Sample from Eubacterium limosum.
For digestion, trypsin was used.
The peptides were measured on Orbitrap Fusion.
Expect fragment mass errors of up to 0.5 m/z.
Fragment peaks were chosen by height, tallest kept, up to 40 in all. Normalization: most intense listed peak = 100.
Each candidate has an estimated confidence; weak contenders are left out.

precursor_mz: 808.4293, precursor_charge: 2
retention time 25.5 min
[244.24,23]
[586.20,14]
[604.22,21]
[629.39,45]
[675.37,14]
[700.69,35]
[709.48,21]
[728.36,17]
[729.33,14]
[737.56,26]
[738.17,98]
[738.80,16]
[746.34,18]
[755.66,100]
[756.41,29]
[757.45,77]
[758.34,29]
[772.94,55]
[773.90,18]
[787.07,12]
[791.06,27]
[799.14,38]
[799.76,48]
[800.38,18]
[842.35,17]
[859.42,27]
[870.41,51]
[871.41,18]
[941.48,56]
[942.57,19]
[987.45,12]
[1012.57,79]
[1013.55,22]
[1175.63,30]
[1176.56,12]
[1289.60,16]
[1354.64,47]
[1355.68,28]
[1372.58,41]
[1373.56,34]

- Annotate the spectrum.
  244.24,y2+ +PK
629.39,y7+
757.45,y8+ +Q
870.41,y9+ +I
941.48,y10+ +A
1012.57,y11+ +A
1175.63,y12+ +Y
1289.60,y13+ +N
709.48,y14++ +Q
604.22,b5+
675.37,b6+ +A
746.34,b7+ +A
859.42,b8+ +I
987.45,b9+ +Q
1372.58,b14+
586.20,b5-H2O+
728.36,b7-H2O+
842.35,b8-NH3+
1354.64,b14-H2O+
799.76,precursor-H2O++
758.34,y8+ isotope
871.41,y9+ isotope
942.57,y10+ isotope
1013.55,y11+ isotope
1176.56,y12+ isotope
1373.56,b14+ isotope

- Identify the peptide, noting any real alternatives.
  * TPQNYAAIQGGATVPK: 99%

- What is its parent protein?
  SipW-cognate class signal peptide (ELLFYP34_02521, A0A6N3BF52), residues 68 to 83 (shared; other genes: 1).

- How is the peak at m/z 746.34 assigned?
  The peak at m/z 746.34 is the ion b7+, which here means the first 7 residues (TPQNYAA), charge 1+.